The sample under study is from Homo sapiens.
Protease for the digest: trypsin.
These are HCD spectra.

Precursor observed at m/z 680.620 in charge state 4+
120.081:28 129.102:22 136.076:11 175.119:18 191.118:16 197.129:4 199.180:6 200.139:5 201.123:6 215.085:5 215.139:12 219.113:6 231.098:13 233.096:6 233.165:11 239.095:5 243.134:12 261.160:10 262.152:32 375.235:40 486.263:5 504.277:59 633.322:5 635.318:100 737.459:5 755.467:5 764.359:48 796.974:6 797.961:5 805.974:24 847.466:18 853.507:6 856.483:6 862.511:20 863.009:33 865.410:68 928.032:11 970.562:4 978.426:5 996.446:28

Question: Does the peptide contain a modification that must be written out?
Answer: No, none.

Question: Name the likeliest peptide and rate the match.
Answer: ELAKVTIKKEDLELIMTEMEISR (confident, 99%)

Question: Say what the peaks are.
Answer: y1 = 175.119, int(AK) = 200.139, int(VT) = 201.123, int(MT-H2O) = 215.085, a2 = 215.139, int(TE) = 231.098, int(MT) = 233.096, b2 = 243.134, y2 = 262.152, y3 = 375.235, y4-H2O = 486.263, y4 = 504.277, y5 = 635.318, b7-H2O = 737.459, b7 = 755.467, y6 = 764.359, b14-H2O++ = 796.974, b14++ = 805.974, b15-H2O++ = 853.507, b15++ = 862.511, b15++ isotope = 863.009, y7 = 865.410, b16++ = 928.032, y8-H2O = 978.426, y8 = 996.446

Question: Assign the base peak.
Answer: m/z 635.318 is y5: the last 5 residues (MEISR), charge 1+.

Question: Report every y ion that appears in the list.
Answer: y1, y2, y3, y4, y5, y6, y7 and y8.

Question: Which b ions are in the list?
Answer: b2, b7, b14, b15 and b16.